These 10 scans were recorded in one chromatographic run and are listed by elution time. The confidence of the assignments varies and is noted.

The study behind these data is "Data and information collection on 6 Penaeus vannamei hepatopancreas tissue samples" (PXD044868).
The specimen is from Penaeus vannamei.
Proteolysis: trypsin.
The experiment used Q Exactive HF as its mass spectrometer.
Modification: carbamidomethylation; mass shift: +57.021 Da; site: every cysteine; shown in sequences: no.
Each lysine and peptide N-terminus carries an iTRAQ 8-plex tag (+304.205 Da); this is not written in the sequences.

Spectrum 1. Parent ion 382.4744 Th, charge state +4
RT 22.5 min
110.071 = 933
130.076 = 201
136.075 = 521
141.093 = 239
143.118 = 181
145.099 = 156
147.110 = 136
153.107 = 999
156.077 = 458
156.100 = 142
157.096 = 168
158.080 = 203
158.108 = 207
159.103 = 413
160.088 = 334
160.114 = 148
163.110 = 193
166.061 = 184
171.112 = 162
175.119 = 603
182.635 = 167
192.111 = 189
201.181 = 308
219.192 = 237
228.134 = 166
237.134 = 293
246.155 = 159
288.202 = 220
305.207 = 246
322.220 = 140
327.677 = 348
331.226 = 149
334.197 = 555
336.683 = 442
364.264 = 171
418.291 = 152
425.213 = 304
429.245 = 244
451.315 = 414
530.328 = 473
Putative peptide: unidentified

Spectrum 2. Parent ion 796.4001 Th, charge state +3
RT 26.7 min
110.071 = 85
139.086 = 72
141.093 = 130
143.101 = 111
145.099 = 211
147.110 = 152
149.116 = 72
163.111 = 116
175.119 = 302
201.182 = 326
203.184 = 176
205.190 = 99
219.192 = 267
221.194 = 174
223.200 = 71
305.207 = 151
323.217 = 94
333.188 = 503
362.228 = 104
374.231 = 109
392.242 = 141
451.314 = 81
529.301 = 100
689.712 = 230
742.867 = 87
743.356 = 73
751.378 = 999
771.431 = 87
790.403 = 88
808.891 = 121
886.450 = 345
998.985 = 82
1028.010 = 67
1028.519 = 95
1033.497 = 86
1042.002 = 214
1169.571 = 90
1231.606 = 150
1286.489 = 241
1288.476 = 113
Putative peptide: SHLEN(deam)NRPTFGPGQVDSAR (confidence 0.95); SHLENN(deam)RPTFGPGQVDSAR (confidence 0.05)
Theoretical neutral mass: 2386.1932 Da
Precursor mass error: -6.2 ppm
Backbone bonds with an ion: 9 of 18
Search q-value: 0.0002
Peak annotations under the best match: H immonium = 110.071, y1 = 175.119, y3 = 333.188, b1 = 392.242, b2 = 529.301, b10-NH3(2+) = 742.867, b10(2+) = 751.378, b4 = 771.431, precursor-H2O(3+) = 790.403, y15(2+) = 808.891, b5 = 886.450, b16(2+) = 1028.010, b16(2+) M+1 = 1028.519, y10 = 1033.497, y12 = 1231.606

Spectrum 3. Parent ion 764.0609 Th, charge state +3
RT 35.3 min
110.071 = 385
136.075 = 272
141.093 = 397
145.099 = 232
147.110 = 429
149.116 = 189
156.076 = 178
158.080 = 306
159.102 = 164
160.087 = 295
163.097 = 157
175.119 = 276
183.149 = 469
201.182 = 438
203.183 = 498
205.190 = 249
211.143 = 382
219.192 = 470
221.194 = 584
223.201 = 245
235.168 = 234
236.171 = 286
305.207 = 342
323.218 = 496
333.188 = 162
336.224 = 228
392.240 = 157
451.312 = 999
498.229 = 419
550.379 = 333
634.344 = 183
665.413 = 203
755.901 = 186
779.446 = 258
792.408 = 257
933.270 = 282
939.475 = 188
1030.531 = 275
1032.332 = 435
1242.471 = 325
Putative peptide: SNQGTFGDDTALNDVK (confidence 0.99)
Theoretical neutral mass: 2289.1698 Da
Precursor mass error: -3.9 ppm
Backbone bonds with an ion: 8 of 15
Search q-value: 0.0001
Peak annotations: intact tag = 305.207, b1 = 392.240, y1 = 451.312, y2 = 550.379, b3 = 634.344, y3 = 665.413, y4 = 779.446, b5 = 792.408, b6 = 939.475

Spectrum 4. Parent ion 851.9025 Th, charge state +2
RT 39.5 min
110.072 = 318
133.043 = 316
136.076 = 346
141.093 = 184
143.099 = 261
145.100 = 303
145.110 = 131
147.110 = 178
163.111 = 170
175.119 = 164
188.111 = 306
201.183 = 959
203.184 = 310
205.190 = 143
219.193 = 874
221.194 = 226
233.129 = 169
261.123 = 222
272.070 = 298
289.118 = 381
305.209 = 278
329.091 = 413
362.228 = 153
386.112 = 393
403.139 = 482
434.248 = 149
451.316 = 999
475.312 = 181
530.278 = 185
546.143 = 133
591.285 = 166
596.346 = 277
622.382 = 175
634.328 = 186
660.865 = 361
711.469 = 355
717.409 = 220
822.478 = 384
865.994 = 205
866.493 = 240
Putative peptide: unassigned

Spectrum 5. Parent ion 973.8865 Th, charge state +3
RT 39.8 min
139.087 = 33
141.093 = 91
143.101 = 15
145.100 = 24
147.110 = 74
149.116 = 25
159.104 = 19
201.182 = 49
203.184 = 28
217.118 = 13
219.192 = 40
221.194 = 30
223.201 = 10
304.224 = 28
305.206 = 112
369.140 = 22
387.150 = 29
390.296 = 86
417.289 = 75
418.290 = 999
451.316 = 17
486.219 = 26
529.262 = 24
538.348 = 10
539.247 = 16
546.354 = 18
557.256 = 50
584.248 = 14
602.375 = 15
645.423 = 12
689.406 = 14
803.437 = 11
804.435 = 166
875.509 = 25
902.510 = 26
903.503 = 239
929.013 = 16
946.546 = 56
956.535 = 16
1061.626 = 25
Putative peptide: LQVATEESFKDPANIQSK picked at isotope +2 (confidence 0.80)
Peak annotations: a1 = 390.296, b1 = 418.290, y1 = 451.316, y2 = 538.348, b2 = 546.354, b3 = 645.423, b11(2+) = 929.013, b6 = 946.546, y7 = 1061.626

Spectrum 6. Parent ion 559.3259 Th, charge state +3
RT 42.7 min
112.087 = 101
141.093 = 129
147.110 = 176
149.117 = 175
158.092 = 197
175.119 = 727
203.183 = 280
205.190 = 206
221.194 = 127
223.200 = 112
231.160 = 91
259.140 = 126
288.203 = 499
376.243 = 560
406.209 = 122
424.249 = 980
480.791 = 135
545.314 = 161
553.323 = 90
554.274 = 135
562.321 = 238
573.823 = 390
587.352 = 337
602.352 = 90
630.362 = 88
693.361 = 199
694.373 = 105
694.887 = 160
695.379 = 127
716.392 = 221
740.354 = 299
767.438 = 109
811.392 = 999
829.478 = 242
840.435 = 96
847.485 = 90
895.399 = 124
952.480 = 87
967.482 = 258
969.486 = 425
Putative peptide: RGTLDLEGLELR (confidence 0.99)
Theoretical neutral mass: 1674.9571 Da
Precursor mass error: -0.8 ppm
Backbone bonds with an ion: 8 of 11
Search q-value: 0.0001
Peak annotations: R-NH3 immonium = 112.087, y1-NH3 = 158.092, y1 = 175.119, b1(2+) = 231.160, y2 = 288.203, b5(2+) = 424.249, b6(2+) = 480.791, b7(2+) = 545.314, precursor-H2O(3+) = 553.323, b8(2+) = 573.823, y5 = 587.352, b3-NH3 = 602.352, b9(2+) = 630.362, b10(2+) = 694.887, y6 = 716.392, y7 = 829.478, b5 = 847.485

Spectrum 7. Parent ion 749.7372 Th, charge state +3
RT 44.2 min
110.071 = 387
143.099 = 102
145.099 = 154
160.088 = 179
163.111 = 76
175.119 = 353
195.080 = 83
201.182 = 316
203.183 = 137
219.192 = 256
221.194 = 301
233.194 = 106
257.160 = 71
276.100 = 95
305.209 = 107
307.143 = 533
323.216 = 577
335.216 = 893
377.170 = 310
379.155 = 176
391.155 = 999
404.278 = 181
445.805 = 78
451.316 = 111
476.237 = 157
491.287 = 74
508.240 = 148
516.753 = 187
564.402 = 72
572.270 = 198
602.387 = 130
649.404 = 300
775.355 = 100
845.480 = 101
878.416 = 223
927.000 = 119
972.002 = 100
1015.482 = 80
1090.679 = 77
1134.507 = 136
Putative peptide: VEFKPFDLEDENR picked at isotope +1 (confidence 0.60)
Peak annotations: y1 = 175.119, b1 = 404.278, y6 = 775.355, y9 = 1134.507

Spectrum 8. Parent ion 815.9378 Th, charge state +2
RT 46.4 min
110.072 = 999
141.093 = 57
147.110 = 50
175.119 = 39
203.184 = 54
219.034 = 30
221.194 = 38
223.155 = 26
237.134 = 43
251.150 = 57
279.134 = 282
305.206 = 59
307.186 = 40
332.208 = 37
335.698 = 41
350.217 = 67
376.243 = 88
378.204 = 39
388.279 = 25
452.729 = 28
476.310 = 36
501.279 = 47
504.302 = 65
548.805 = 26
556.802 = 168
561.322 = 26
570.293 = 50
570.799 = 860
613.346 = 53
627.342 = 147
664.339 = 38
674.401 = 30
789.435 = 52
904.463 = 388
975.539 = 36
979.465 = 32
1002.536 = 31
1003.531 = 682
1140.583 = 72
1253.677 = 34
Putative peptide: AQGLDDVHLVPY (confidence 0.99)
Theoretical neutral mass: 1629.8669 Da
Precursor mass error: -3.6 ppm
Backbone bonds with an ion: 10 of 11
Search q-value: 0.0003
Peak annotations: H immonium = 110.072, int HL-CO = 223.155, int VH = 237.134, int HL = 251.150, y2 = 279.134, int VHL = 350.217, b1 = 376.243, y3 = 378.204, a2 = 476.310, b2 = 504.302, b3 = 561.322, b8(2+) = 570.799, b9(2+) = 627.342, b4 = 674.401, b5 = 789.435, b6 = 904.463, a7 = 975.539, b7 = 1003.531, b8 = 1140.583, b9 = 1253.677

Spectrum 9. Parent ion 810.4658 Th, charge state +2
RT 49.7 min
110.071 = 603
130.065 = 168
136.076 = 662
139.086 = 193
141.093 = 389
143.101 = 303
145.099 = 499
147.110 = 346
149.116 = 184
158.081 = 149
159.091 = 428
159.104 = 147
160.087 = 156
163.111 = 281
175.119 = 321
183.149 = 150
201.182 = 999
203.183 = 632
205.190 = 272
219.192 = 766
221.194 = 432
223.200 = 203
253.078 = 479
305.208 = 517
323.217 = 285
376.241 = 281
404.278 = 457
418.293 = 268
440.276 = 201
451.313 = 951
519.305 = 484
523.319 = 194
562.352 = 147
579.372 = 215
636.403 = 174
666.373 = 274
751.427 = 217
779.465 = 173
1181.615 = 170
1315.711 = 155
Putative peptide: VDFIFDQK (confidence 0.99)
Theoretical neutral mass: 1618.9180 Da
Precursor mass error: -0.6 ppm
Backbone bonds with an ion: 6 of 7
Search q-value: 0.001
Peak annotations: intact tag = 305.208, b1 = 404.278, y1 = 451.313, b2 = 519.305, y2-NH3 = 562.352, y2 = 579.372, b3 = 666.373, b4 = 779.465

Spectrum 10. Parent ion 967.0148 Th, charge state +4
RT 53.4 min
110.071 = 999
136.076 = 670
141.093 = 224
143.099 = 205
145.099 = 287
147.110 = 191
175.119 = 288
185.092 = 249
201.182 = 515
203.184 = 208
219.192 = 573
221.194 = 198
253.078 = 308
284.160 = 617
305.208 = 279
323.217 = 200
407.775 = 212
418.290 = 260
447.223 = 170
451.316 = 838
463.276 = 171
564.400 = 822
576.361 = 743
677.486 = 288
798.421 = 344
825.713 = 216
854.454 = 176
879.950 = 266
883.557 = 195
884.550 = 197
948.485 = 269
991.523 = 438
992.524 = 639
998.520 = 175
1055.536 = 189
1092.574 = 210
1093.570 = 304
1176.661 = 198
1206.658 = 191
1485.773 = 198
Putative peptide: FEPIRDYLQEYHVN(deam)LGQNEITADHIIK (confidence 0.60); FEPIRDYLQEYHVNLGQNEITADHIIK picked at isotope +1 (confidence 0.10); FEPIRDYLQEYHVNLGQN(deam)EITADHIIK (confidence 0.10)
Peak annotations under the best match: H immonium = 110.071, Y immonium = 136.076, y4(2+) = 407.775, y1 = 451.316, y2 = 564.400, y3 = 677.486, b10(2+) = 798.421, b11(2+) = 879.950, b12(2+) = 948.485, b14(2+) = 1055.536